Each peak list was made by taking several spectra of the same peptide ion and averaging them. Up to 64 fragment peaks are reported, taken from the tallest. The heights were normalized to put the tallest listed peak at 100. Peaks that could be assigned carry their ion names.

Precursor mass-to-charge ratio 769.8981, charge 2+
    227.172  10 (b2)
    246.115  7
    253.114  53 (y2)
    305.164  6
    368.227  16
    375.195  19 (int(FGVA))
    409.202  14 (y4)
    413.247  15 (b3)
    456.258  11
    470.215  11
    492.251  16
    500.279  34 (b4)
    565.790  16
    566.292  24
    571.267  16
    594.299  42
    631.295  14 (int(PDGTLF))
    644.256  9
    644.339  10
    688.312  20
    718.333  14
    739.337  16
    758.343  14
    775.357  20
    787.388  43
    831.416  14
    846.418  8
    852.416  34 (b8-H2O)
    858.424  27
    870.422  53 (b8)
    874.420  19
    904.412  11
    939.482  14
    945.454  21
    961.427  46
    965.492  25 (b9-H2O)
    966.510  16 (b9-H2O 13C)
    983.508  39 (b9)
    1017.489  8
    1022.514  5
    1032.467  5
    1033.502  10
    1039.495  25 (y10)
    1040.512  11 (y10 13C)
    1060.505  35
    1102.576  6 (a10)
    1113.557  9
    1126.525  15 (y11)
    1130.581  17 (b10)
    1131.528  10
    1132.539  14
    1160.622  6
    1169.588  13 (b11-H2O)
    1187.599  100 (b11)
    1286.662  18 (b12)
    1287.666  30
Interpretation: IIWSPDGTLFGVAY
Assignment confidence: very strong
Alternative assignments: n/a
Modifications: none
Bond coverage: 8 of 13

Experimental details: The sample under study is from Zea mays. Fragmentation used: CID.